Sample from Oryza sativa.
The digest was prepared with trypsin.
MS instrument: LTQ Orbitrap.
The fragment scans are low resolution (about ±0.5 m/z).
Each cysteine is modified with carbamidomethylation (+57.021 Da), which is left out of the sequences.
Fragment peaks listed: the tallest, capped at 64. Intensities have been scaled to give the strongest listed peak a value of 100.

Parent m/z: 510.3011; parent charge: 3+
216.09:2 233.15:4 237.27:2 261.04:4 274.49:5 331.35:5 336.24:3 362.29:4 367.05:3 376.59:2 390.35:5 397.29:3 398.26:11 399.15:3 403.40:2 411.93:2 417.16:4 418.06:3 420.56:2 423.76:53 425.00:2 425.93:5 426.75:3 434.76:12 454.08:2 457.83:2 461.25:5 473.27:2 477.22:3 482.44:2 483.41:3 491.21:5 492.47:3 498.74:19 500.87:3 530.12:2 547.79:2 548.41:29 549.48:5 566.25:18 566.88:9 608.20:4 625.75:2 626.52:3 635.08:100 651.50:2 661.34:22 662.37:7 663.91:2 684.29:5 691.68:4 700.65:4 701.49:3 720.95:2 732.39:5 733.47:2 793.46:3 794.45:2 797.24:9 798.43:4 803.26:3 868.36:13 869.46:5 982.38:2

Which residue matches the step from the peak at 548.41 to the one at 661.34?
Observed 112.93, residue mass 113.08, matched to leucine or isoleucine (L/I).

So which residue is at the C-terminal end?
K = lysine.

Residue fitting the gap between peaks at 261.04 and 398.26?
With a residue mass of 137.06, histidine (H) matches the gap of 137.22.

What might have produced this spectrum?
* FLHLSQAALGESKK - confident, 99%

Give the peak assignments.
- a2, 233.15
- b2, 261.04
- y3, 362.29
- b3, 398.26
- y12+++, 423.76
- b8++, 434.76
- y5, 548.41
- y5 13C, 549.48
- y11++, 566.25
- y12++, 635.08
- y6, 661.34
- y6 13C, 662.37
- y7, 732.39
- y7 13C, 733.47
- b7, 797.24
- b7 13C, 798.43
- b8, 868.36
- b8 13C, 869.46

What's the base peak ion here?
Peak m/z 635.08 -> y12++: the last 12 residues (HLSQAALGESKK), charge 2+.

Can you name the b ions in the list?
b2, b3, b7 and b8.